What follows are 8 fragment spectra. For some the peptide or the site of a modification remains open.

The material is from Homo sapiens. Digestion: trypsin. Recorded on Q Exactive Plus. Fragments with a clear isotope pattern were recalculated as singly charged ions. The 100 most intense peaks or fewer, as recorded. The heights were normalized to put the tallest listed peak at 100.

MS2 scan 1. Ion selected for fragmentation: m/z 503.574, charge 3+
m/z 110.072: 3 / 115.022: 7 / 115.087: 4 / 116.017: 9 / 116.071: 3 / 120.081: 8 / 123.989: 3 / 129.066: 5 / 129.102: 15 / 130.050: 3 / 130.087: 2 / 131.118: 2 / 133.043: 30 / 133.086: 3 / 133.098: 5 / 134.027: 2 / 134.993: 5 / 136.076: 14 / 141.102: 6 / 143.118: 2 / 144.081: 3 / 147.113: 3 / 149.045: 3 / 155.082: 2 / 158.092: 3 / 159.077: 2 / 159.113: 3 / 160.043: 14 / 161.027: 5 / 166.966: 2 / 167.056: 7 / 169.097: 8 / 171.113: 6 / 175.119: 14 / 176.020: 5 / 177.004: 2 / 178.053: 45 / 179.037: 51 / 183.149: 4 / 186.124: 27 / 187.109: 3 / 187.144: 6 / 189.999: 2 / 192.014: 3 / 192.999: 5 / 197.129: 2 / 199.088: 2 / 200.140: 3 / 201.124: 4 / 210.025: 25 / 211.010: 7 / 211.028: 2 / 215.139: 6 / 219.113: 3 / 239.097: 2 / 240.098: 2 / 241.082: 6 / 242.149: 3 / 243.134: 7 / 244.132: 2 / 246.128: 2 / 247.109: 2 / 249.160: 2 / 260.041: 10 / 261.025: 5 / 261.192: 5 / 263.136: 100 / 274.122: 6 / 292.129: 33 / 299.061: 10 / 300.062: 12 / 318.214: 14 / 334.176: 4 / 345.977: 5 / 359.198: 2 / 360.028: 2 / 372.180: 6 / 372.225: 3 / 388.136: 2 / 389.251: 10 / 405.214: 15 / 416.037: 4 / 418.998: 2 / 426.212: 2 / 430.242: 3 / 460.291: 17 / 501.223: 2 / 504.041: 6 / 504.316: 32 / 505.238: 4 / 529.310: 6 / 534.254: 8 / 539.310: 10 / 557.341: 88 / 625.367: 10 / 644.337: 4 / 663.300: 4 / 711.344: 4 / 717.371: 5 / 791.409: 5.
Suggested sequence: (cam)-AYLEEEC(cam)PATLR
ID confidence: 85%
Modified residues: carbamidomethylation on the N-terminus and carbamidomethylation on C7; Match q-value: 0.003; Protein's organism: Homo sapiens; Order taken from the database: T10-L11
Peak labels:
175.119 → y1
389.251 → y3
460.291 → y4
557.341 → y5
717.371 → y6
129.066 → b1
292.129 → b2
405.214 → b3
534.254 → b4
663.300 → b5
158.092 → y1-NH3
372.225 → y3-NH3
186.124 → y3-H2O++
274.122 → b2-H2O
388.136 → internal EEE
501.223 → internal LEEE
133.043 → Imm-C(cam)
136.076 → Imm-Y

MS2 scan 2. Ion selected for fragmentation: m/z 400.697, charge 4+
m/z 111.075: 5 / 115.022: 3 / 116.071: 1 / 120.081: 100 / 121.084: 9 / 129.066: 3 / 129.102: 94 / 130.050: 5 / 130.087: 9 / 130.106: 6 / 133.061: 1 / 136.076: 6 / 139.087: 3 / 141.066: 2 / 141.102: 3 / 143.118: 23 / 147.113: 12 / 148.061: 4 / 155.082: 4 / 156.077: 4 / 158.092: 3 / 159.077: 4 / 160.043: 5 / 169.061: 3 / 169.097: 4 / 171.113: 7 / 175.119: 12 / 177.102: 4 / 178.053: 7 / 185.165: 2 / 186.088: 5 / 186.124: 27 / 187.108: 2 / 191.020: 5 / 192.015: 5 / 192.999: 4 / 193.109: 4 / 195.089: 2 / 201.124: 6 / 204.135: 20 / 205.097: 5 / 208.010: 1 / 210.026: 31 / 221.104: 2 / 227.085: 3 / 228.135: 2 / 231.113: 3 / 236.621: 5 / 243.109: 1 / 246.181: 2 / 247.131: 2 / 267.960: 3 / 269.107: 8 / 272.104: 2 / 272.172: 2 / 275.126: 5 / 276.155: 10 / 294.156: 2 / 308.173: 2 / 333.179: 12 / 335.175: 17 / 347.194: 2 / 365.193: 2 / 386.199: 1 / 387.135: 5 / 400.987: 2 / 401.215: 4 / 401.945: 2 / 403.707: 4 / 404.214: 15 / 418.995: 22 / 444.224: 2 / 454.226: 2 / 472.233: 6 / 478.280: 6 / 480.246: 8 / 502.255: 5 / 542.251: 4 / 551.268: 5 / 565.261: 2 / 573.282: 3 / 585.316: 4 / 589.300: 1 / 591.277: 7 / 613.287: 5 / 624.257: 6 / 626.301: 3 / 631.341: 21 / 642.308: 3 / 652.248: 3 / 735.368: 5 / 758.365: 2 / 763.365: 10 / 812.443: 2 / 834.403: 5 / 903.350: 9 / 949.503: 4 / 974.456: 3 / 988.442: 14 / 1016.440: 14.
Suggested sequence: FGQGVHHAASQFGKE
ID confidence: 95%
Modified residues: none; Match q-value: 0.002; Protein's organism: Homo sapiens; Specificity: one end was not made by the enzyme; Order taken from the database: F1-G2, Q3-H6, A9-Q11
Peak labels:
148.061 → y1
276.155 → y2
333.179 → y3
480.246 → y4
205.097 → b2
626.301 → b6
763.365 → b7
834.403 → b8
130.050 → y1-H2O
591.277 → y5-NH3
177.102 → a2
735.368 → a7
243.109 → internal GQG
294.156 → internal GVH
120.081 → Imm-F
121.084 → Imm-F isotope

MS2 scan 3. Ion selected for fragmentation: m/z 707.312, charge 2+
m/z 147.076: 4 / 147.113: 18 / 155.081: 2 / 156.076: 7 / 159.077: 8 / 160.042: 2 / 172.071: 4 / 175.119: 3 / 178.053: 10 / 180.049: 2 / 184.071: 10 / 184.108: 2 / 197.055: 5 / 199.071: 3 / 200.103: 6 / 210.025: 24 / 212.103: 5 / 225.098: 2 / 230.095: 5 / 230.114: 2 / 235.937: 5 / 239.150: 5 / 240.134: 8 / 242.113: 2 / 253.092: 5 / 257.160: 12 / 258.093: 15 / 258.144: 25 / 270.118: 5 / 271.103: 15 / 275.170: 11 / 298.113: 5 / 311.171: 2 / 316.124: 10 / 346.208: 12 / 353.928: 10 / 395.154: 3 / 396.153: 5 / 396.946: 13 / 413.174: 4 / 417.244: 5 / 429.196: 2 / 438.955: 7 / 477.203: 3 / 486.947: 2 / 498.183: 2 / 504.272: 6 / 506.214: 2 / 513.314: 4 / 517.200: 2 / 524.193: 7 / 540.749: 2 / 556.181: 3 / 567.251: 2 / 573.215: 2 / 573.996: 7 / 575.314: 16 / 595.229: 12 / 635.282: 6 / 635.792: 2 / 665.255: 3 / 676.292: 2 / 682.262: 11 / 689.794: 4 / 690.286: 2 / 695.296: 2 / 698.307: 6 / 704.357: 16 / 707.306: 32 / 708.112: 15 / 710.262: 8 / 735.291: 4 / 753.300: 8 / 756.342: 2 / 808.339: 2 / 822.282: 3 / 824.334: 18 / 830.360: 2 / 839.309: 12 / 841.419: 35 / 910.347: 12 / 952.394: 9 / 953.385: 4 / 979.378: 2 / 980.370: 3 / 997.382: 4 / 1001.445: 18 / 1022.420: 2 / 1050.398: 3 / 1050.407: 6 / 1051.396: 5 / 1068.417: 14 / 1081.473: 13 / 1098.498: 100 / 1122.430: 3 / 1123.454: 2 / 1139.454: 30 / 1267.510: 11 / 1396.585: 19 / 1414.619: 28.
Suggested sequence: GSGNPC(cam)HEASAAQK
ID confidence: 99%
Modified residues: carbamidomethylation on C6; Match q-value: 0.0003; Protein's organism: Homo sapiens; Specificity: one end was not made by the enzyme; Order taken from the database: G1-S2, G3-N4
Peak labels:
147.113 → y1
275.170 → y2
346.208 → y3
417.244 → y4
504.272 → y5
575.314 → y6
704.357 → y7
841.419 → y8
1001.445 → y9
1098.498 → y10
635.282 → y12++
316.124 → b4
413.174 → b5
573.215 → b6
710.262 → b7
839.309 → b8
910.347 → b9
997.382 → b10
1068.417 → b11
1139.454 → b12
1267.510 → b13
257.160 → y2-H2O
258.144 → y2-NH3
1081.473 → y10-NH3
540.749 → y10-H2O++
184.071 → b3-H2O
298.113 → b4-H2O
396.153 → b5-NH3
556.181 → b6-NH3
822.282 → b8-NH3
979.378 → b10-H2O
1050.407 → b11-H2O
1051.396 → b11-NH3
1122.430 → b12-NH3
698.307 → parent-H2O++
159.077 → internal AS
172.071 → internal GN
184.108 → internal NP-CO
200.103 → internal AQ
212.103 → internal NP
230.114 → internal ASA
524.193 → internal PC(cam)HE
595.229 → internal PC(cam)HEA
682.262 → internal PC(cam)HEAS

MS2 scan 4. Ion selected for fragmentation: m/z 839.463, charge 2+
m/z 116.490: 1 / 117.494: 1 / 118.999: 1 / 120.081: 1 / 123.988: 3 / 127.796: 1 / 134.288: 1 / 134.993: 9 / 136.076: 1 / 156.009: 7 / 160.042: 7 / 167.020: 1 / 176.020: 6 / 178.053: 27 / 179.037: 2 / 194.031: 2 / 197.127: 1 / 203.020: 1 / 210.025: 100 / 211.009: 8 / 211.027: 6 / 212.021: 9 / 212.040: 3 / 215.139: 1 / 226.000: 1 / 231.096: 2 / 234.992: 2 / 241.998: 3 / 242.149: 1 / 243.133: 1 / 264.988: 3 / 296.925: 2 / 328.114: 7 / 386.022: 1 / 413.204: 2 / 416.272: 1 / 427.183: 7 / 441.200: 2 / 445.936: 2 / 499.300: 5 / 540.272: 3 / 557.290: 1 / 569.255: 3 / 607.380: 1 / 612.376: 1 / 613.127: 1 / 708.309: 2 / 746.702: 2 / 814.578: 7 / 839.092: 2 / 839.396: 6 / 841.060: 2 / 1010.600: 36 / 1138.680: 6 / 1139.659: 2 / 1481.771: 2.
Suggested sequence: VPDDIQPITSLPGVAR
ID confidence: 50%
Peak labels:
499.300 → y5
612.376 → y6
1010.600 → y10
1138.680 → y11
1481.771 → y14
197.127 → b2
427.183 → b4
540.272 → b5
328.114 → internal PDD
441.200 → internal PDDI
569.255 → internal PDDIQ

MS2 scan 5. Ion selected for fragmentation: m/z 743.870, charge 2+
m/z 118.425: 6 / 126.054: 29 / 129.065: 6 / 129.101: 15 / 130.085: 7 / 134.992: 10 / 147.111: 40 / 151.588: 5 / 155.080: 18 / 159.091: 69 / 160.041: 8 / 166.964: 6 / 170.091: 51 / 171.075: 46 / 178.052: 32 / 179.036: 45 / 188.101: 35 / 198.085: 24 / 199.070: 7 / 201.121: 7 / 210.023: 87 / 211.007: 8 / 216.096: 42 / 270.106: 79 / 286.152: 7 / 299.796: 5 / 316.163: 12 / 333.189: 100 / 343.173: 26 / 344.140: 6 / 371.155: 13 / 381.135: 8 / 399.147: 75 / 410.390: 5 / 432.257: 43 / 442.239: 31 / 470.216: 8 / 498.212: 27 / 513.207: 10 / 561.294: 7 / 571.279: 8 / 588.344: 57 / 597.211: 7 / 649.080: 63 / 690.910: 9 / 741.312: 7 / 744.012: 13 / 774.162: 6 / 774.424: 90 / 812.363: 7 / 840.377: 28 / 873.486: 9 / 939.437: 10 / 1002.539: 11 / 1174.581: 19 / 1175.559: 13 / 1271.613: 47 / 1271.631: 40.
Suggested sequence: QSPGDEVWGVVWK
ID confidence: 99%
Modified residues: none; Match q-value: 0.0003; Protein's organism: Homo sapiens; Specificity: one end was not made by the enzyme; Order taken from the database: Q1-S2, G4-D5, G9-V10
Peak labels:
147.111 → y1
333.189 → y2
432.257 → y3
588.344 → y5
774.424 → y6
873.486 → y7
1002.539 → y8
1174.581 → y10
1271.631 → y11
216.096 → b2
129.101 → y1-H2O
130.085 → y1-NH3
316.163 → y2-NH3
198.085 → b2-H2O
199.070 → b2-NH3
597.211 → b6-NH3
188.101 → a2
155.080 → internal PG
270.106 → internal PGD
286.152 → internal VW
343.173 → internal VWG
344.140 → internal DEV
399.147 → internal PGDE
442.239 → internal VWGV
498.212 → internal PGDEV
159.091 → Imm-W

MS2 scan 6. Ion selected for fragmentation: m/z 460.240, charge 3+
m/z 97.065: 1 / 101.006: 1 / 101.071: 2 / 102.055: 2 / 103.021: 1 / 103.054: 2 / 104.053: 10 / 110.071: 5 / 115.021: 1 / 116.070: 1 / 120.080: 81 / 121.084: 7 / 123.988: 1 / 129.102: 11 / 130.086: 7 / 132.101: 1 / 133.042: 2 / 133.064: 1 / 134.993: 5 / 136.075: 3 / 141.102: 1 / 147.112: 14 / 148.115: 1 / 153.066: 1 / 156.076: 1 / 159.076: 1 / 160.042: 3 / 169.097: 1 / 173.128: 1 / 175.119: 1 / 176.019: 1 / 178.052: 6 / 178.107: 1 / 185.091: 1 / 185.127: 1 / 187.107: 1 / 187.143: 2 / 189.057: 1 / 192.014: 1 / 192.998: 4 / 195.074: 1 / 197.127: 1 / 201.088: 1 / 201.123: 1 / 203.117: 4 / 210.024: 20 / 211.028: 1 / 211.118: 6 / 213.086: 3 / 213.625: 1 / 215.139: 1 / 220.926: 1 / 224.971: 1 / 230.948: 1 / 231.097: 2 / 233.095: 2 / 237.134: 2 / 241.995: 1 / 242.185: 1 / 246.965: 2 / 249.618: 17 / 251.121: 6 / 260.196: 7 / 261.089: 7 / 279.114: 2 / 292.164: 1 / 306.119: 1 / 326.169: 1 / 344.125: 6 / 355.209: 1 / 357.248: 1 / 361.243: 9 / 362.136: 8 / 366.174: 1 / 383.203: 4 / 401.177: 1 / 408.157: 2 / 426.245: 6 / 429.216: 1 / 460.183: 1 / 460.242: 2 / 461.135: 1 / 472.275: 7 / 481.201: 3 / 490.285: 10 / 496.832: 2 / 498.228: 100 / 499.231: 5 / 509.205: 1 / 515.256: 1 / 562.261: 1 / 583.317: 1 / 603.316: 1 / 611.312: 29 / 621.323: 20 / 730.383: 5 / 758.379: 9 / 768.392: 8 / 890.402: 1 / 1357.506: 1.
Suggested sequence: (+26)-AREDIFMETLK
ID confidence: 90%
Modified residues: an acetaldehyde adduct on the N-terminus; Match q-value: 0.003; Protein's organism: Homo sapiens; Order taken from the database: A1-E3
Peak labels:
147.112 → y1
260.196 → y2
361.243 → y3
490.285 → y4
621.323 → y5
768.392 → y6
383.203 → b3
498.228 → b4
249.618 → b4++
611.312 → b5
758.379 → b6
129.102 → y1-H2O
130.086 → y1-NH3
242.185 → y2-H2O
472.275 → y4-H2O
603.316 → y5-H2O
237.134 → b2-NH3
366.174 → b3-NH3
481.201 → b4-NH3
355.209 → a3
583.317 → a5
730.383 → a6
187.143 → internal TL-CO
197.127 → internal TL-H2O
213.086 → internal ET-H2O
215.139 → internal TL
231.097 → internal ET
233.095 → internal ME-CO
251.121 → internal FM-CO
261.089 → internal ME
279.114 → internal FM
344.125 → internal MET-H2O
362.136 → internal MET
401.177 → internal RED
408.157 → internal FME
509.205 → internal FMET
102.055 → Imm-E
104.053 → Imm-M
120.080 → Imm-F
121.084 → Imm-F isotope
148.115 → y1 isotope
499.231 → b4 isotope

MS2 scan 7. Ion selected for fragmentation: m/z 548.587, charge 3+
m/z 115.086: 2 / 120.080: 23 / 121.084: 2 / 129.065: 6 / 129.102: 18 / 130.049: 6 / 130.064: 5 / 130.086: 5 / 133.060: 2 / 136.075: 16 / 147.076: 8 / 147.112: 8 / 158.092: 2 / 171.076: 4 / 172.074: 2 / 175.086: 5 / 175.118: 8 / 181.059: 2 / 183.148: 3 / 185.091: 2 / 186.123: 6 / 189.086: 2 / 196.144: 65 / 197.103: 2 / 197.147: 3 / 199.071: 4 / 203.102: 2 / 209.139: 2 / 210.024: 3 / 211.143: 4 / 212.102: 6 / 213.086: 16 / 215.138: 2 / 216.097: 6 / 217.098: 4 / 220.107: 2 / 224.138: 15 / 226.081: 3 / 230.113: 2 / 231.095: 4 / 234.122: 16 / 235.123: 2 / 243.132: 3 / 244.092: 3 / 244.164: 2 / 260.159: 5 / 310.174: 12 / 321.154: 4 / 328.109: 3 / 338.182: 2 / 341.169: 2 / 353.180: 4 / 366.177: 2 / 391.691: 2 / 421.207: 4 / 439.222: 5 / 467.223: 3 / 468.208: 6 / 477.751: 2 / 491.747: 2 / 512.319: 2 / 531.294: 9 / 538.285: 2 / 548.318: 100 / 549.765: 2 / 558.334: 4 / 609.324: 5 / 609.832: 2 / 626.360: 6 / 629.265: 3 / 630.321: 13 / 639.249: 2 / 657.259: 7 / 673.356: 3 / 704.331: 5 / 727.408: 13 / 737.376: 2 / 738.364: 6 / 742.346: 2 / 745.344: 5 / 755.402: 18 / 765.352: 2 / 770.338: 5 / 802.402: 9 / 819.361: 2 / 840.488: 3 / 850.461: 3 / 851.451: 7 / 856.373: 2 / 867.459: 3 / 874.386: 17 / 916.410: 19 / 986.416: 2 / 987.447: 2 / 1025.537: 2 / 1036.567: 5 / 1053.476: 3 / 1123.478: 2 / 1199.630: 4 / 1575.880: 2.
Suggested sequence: NFTEVHPDYGSHIQ
ID confidence: 90%
Competing matches: NTFEVHPDYGSHIQ 5%
Modified residues: none; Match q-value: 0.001; Protein's organism: Homo sapiens; Specificity: one end was not made by the enzyme; Order taken from the database: F2-V5, Y9-H12
Peak labels for the leading candidate:
147.076 → y1
260.159 → y2
704.331 → y6
819.361 → y7
916.410 → y8
1053.476 → y9
765.352 → y13++
129.065 → y1-H2O
130.049 → y1-NH3
243.132 → y2-NH3
467.223 → y4-NH3
234.122 → a2
120.080 → Imm-F
136.075 → Imm-Y
121.084 → Imm-F isotope

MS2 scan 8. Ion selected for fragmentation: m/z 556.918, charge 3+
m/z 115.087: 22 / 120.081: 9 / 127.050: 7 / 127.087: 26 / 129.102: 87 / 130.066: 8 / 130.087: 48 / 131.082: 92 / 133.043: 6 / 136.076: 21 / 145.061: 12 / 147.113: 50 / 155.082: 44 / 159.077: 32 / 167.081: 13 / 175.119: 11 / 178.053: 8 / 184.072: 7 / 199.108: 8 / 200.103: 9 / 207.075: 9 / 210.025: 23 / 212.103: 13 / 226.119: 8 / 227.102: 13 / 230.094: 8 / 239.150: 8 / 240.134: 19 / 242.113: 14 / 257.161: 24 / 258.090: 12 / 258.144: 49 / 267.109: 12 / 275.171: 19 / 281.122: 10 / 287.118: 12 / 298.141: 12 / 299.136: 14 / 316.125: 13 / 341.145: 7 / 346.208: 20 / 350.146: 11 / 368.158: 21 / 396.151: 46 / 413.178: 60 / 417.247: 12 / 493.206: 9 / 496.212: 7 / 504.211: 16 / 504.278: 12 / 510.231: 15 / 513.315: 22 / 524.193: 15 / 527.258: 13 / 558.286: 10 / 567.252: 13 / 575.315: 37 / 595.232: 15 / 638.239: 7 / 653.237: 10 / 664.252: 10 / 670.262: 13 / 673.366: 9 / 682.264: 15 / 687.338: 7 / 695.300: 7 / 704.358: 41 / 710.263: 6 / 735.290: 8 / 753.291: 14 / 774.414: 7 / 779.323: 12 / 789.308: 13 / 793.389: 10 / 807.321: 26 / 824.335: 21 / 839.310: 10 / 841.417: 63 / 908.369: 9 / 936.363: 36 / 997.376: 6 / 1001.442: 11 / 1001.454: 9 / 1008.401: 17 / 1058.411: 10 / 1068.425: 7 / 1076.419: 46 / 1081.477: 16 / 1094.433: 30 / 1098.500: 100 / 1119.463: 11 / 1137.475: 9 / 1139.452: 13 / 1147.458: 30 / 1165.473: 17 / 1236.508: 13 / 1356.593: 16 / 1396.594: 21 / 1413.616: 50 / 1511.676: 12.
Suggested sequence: SAPGSGNPC(cam)HEASAAQK
ID confidence: 99%
Modified residues: carbamidomethylation on C9; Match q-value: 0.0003; Protein's organism: Homo sapiens; Specificity: one end was not made by the enzyme; Order taken from the database: S1-A2, S5-N7
Peak labels:
147.113 → y1
275.171 → y2
346.208 → y3
417.247 → y4
504.278 → y5
575.315 → y6
704.358 → y7
841.417 → y8
1001.442 → y9
1098.500 → y10
1356.593 → y13
1413.616 → y14
159.077 → b2
1094.433 → b11
1165.473 → b12
129.102 → y1-H2O
130.087 → y1-NH3
257.161 → y2-H2O
258.144 → y2-NH3
1081.477 → y10-NH3
1396.594 → y14-NH3
1076.419 → b11-H2O
1147.458 → b12-H2O
131.082 → a2
1137.475 → a12
127.050 → internal GS-H2O
127.087 → internal PG-CO
145.061 → internal GS
155.082 → internal PG
200.103 → internal AQ
212.103 → internal NP
226.119 → internal APG
230.094 → internal PC(cam)-CO
242.113 → internal PGS
258.090 → internal PC(cam)
267.109 → internal HE
299.136 → internal PGSG
316.125 → internal GSGN
413.178 → internal PGSGN
510.231 → internal PGSGNP
524.193 → internal PC(cam)HE
595.232 → internal PC(cam)HEA
682.264 → internal PC(cam)HEAS
133.043 → Imm-C(cam)